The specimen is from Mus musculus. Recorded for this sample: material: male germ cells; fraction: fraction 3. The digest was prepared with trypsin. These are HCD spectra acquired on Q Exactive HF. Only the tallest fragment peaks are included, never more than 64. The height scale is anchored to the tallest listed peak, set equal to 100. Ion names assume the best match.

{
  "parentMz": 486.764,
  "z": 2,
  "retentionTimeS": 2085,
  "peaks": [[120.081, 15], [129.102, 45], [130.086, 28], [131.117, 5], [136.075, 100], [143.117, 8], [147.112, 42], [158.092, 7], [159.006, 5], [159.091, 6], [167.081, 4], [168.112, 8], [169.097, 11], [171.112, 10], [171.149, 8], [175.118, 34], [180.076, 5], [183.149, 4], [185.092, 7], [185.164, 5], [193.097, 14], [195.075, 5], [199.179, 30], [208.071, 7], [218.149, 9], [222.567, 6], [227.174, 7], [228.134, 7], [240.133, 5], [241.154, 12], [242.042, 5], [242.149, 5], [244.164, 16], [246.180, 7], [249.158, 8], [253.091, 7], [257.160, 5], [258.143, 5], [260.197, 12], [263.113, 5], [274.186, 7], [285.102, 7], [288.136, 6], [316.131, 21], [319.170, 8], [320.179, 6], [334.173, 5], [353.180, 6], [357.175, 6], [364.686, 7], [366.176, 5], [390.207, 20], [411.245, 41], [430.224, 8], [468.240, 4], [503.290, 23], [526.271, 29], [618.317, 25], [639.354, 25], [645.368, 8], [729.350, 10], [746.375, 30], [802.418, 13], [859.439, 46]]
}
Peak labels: 136.075 = imm. Y, 143.117 = a2, 158.092 = y1-NH3, 171.112 = b2, 175.118 = y1, 257.160 = y2-NH3, 274.186 = y2, 320.179 = y5++, 334.173 = b3, 366.176 = int LN[Deamidated]H, 411.245 = y3, 430.224 = y7++, 526.271 = y4, 639.354 = y5, 802.418 = y6, 859.439 = y7
Putative IDs:
#1 LGYLN[Deamidated]HVR - secure, 99%
Modifications: deamidation on N5
Formula: C44H69N13O12
Share of listed intensity explained: 39%
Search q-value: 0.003
Protein's organism: Mus musculus
Measured neutral mass: 971.513 Da